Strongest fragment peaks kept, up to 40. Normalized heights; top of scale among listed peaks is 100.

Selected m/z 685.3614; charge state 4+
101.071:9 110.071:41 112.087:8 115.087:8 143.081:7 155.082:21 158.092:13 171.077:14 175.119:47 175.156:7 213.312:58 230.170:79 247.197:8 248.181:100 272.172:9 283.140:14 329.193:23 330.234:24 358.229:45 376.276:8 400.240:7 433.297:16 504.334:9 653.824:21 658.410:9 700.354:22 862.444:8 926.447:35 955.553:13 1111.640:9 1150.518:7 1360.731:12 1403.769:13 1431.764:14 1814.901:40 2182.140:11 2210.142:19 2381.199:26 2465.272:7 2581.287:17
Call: [TMT6plex]-QPGQQRPGPGAGAPAGRPEGGGPWAR (confidence 90%)
Mods: a TMT 6/10/11-plex tag on the N-terminus
Elemental formula: C115[13C]4H185N40[15N]O34
Calculated mass: 2737.4112 Da
Explained intensity: 50%
Bond coverage: 8 of 25
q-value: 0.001
From protein: Inositol-trisphosphate 3-kinase C (ITPKC, Q96DU7)
Location: 36-61
Taxon: Homo sapiens
Neutral mass: 2737.416 Da
Order not shown by the fragments: P2-R6, P7-G12, P14-R17, P18-E19, P23-A25
Peak assignments: {"intact tag": 230.170, "y1": 175.119, "b1": 358.229, "y20": 1814.901, "y9": 926.447, "y25": 2381.199, "a1": 330.234, "y7": 700.354, "b22": 2210.142, "b13": 1431.764, "int(PGQ)": 283.140, "y1-NH3": 158.092, "a13": 1403.769, "b12": 1360.731, "a22": 2182.140, "immonium Q": 101.071, "immonium R-NH3": 112.087}

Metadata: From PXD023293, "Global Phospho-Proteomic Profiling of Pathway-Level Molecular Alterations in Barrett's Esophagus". This sample is of Homo sapiens origin. Experimental condition: material: esophageal biopsy; multiplexed: Barrett's esophagus, paired adjacent normal and non-Barrett's control biopsies. enzyme=trypsin. The instrument was Q Exactive HF-X. These are deconvoluted peaks, so an ion of higher charge, the precursor included, can appear at its 1+ m/z.